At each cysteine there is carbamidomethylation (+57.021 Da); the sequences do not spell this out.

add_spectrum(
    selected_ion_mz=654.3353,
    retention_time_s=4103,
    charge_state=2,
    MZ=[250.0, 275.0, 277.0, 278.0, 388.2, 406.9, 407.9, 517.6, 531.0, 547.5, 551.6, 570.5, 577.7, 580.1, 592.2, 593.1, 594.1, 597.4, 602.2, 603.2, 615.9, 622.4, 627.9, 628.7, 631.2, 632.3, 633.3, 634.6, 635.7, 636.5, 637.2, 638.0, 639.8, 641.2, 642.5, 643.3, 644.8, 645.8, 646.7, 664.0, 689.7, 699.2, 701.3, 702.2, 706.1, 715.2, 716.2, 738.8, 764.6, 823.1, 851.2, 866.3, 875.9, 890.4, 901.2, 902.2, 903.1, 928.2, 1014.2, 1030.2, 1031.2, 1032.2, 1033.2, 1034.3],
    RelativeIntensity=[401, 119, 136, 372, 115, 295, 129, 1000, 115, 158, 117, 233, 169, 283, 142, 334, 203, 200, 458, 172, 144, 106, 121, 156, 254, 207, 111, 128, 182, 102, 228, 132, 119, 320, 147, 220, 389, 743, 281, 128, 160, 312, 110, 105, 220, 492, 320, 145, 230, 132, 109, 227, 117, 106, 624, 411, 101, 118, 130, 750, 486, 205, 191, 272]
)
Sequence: NYEWIDVLGAK
Chance of being right: 99%
Modifications: none; Theoretical neutral mass: 1306.6558 Da; Explained intensity: 35%; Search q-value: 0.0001; Order not fixed by the main ion series: D6-V7, G9-K11
Interpreted peaks: 275.0 = y3, 388.2 = y4, 602.2 = y6, 715.2 = y7, 901.2 = y8, 1030.2 = y9, 597.4 = y10++, 278.0 = b2, 406.9 = b3, 593.1 = b4, 706.1 = b5, 250.0 = a2, 603.2 = y6 13C, 902.2 = y8 13C, 1031.2 = y9 13C

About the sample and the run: For digestion, trypsin was used. Precursors were fragmented using CID. Low-resolution MS/MS; allow 0.5 m/z on fragment masses.